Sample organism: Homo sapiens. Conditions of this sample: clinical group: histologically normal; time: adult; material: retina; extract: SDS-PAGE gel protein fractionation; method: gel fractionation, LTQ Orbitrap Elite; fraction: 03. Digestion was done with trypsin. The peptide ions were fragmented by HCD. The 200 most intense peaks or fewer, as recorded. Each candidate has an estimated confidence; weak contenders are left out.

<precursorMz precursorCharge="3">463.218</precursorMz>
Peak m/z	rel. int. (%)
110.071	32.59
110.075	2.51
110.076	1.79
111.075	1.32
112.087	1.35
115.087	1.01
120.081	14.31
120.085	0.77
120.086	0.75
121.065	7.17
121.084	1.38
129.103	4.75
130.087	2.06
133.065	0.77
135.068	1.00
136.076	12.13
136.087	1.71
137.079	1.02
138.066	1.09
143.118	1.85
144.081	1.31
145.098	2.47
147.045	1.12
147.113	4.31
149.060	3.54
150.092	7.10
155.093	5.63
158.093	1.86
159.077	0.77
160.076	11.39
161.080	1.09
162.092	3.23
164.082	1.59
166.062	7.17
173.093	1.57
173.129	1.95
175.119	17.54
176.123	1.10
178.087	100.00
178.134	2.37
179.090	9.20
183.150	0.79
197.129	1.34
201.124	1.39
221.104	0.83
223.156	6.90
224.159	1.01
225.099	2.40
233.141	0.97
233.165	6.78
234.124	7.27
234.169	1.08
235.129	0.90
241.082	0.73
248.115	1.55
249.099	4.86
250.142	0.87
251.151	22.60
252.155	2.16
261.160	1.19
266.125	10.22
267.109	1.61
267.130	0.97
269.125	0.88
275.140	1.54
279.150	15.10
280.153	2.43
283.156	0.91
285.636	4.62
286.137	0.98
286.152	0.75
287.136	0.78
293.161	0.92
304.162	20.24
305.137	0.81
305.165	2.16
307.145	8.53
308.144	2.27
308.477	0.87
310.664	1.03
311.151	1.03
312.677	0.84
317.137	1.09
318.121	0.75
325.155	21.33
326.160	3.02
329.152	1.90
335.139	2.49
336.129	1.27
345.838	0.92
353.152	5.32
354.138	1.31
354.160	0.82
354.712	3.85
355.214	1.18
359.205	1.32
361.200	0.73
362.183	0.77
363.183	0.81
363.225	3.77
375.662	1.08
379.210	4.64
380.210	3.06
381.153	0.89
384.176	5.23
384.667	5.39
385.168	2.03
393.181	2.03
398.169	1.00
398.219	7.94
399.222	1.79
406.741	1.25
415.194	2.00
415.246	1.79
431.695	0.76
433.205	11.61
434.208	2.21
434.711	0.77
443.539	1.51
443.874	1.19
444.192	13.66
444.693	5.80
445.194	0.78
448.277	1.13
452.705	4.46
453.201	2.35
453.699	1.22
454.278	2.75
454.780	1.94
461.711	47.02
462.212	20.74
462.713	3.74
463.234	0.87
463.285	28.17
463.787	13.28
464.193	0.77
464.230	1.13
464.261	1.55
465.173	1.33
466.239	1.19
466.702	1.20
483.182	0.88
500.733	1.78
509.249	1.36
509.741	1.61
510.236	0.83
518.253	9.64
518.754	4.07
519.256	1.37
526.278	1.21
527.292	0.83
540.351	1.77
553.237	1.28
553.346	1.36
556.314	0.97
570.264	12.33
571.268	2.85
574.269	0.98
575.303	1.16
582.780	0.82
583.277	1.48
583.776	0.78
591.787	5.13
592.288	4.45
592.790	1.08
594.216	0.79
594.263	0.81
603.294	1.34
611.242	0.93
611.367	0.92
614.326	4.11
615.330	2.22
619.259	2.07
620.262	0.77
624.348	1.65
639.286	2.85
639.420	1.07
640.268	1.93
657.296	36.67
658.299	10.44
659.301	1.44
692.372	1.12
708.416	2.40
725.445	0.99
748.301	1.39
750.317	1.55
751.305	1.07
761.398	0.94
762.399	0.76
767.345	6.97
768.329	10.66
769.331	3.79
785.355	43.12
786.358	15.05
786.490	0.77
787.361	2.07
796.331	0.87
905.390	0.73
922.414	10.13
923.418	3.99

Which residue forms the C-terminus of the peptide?
Residue: arginine (R).

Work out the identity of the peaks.
175.119 (y1 +R), 304.162 (y2 +E), 433.205 (y3 +E), 570.264 (y4 +H), 285.636 (y4^2), 657.296 (y5 +S), 329.152 (y5^2), 785.355 (y6 +Q), 393.181 (y6^2), 922.414 (y7 +H), 308.144 (y7^3), 518.253 (y8^2 +L), 345.838 (y8^3), 591.787 (y9^2 +F), 353.152 (b2 +[Acetyl]-YF), 466.239 (b3 +L), 603.294 (b4 +H), 158.093 (y1-NH3), 286.152 (y2-H2O), 287.136 (y2-NH3), 415.194 (y3-H2O), 553.237 (y4-NH3), 639.286 (y5-H2O), 640.268 (y5-NH3), 767.345 (y6-H2O), 768.329 (y6-NH3), 384.176 (y6-H2O^2), 384.667 (y6-NH3^2), 905.390 (y7-NH3), 452.705 (y7-H2O^2), 453.201 (y7-NH3^2), 509.249 (y8-H2O^2), 509.741 (y8-NH3^2), 582.780 (y9-H2O^2), 583.277 (y9-NH3^2), 335.139 (b2-H2O), 178.087 (a1), 325.155 (a2), 575.303 (a4), 223.156 (LH-CO internal), 225.099 (SH internal), 233.165 (FL-CO internal), 249.099 (HE-H2O internal), 251.151 (LH internal), 261.160 (FL internal), 266.125 (HQ internal), 267.109 (HE internal), 379.210 (LHQ internal), 398.219 (FLH internal), 483.182 (SHEE internal), 526.278 (FLHQ internal), 110.071 (Imm-H), 112.087 (Imm-R-NH3), 120.081 (Imm-F), 136.076 (Imm-Y), 111.075 (Imm-H isotope), 137.079 (Imm-Y isotope), 176.123 (y1 isotope), 179.090 (a1 isotope), 224.159 (LH-CO internal isotope), 234.169 (FL-CO internal isotope), 252.155 (LH internal isotope), 267.130 (HQ internal isotope), 286.137 (y4^2 isotope), 305.165 (y2 isotope), 308.477 (y7^3 isotope), 326.160 (a2 isotope), 385.168 (y6-NH3^2 isotope), 399.222 (FLH internal isotope), 434.208 (y3 isotope), 453.699 (y7-NH3^2 isotope), 518.754 (y8^2 isotope), 519.256 (y8^2 2nd isotope), 571.268 (y4 isotope), 583.776 (y9-NH3^2 isotope), 592.288 (y9^2 isotope), 592.790 (y9^2 2nd isotope), 658.299 (y5 isotope), 659.301 (y5 2nd isotope), 769.331 (y6-NH3 isotope), 786.358 (y6 isotope), 787.361 (y6 2nd isotope), 923.418 (y7 isotope)

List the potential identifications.
[Acetyl]-YFLHQSHEER
Assignment confidence: very strong
Other candidates: -